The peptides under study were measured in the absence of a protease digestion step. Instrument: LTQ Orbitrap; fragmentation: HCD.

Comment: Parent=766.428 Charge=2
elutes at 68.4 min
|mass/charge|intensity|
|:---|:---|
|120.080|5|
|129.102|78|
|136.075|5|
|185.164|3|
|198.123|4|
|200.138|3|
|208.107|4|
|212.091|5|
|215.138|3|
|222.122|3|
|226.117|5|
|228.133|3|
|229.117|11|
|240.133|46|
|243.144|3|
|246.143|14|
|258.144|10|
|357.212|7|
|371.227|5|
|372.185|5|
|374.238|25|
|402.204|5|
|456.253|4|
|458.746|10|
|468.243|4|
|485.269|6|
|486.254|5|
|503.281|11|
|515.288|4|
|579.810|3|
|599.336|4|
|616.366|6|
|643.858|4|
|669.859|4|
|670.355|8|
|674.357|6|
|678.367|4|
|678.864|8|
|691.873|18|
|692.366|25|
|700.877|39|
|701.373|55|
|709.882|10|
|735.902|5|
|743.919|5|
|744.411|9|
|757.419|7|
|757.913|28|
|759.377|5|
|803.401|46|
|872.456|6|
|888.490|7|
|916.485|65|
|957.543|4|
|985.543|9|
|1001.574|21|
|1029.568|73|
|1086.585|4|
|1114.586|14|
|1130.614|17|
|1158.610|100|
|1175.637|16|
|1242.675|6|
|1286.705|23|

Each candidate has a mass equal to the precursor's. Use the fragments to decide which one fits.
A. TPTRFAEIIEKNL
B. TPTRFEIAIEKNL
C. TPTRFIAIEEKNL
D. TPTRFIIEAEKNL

TPTRFAEIIEKNL, listed as A.

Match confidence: 0.99
Ion assignments: y2 246.143; y3 374.238; y4 503.281; y5 616.366; b4 456.253; b6 674.357; b7 803.401; b7^2 402.204; b8 916.485; b8^2 458.746; b9 1029.568; b9^2 515.288; b10 1158.610; b10^2 579.810; b11 1286.705; b11^2 643.858; b12^2 700.877; y2-H2O 228.133; y2-NH3 229.117; y3-NH3 357.212; y4-H2O 485.269; y4-NH3 486.254; y5-NH3 599.336; b12-H2O^2 691.873; b12-NH3^2 692.366; a8 888.490; a9 1001.574; a10 1130.614; precursor-H2O^2 757.419; precursor-NH3^2 757.913; internal EK-H2O 240.133; internal KN 243.144; internal EK 258.144; internal IEK 371.227; internal EKN 372.185; imm F 120.080; b12^2+i 701.373